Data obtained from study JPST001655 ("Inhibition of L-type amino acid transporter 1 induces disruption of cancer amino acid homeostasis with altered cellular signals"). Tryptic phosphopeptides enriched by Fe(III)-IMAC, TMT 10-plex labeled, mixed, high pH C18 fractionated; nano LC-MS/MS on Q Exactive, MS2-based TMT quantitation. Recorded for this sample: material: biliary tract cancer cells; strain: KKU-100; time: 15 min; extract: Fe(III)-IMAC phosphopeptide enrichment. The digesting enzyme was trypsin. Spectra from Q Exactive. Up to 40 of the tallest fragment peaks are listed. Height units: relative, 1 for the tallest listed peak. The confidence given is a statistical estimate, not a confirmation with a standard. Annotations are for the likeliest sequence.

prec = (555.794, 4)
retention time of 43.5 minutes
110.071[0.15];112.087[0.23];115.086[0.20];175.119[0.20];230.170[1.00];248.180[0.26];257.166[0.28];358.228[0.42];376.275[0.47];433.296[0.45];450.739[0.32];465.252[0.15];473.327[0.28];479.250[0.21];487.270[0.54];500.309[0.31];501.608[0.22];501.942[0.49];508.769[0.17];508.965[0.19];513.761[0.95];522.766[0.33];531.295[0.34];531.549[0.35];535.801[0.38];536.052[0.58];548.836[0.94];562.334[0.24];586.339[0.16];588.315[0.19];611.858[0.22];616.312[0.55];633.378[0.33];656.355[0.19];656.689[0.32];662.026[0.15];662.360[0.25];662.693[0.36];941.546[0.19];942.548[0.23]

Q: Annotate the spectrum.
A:
| m/z | ion |
|---|---|
| 376.275 | y1 |
| 433.296 | y2 |
| 562.334 | y3 |
| 633.378 | y4 |
| 500.309 | y7^2+ |
| 548.836 | y8^2+ |
| 358.228 | b1 |
| 487.270 | b2 |
| 616.312 | b3 |
| 450.739 | b5^2+ |
| 479.250 | b6^2+ |
| 611.858 | y10-98^2+ |
| 513.761 | b7-98^2+ |
| 588.315 | a3 |
| 531.295 | p-98^4+ |
| 112.087 | imm(R-17) |
| 230.170 | tag ion |
| 531.549 | p-98^4+ 13C |

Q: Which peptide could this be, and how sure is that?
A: [TMT6plex]-QEEQRGS[Phospho]PPLRAEGK[TMT6plex]
Estimated probability: 99%

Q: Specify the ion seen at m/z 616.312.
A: m/z 616.312 = b3; the first 3 residues (QEE), charge 1+.

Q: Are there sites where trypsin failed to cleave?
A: After R5 and R11; 2 in total.

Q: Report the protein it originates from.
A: Ganglioside-induced differentiation-associated protein 1 (GDAP1, Q8TB36), residues 5 to 19.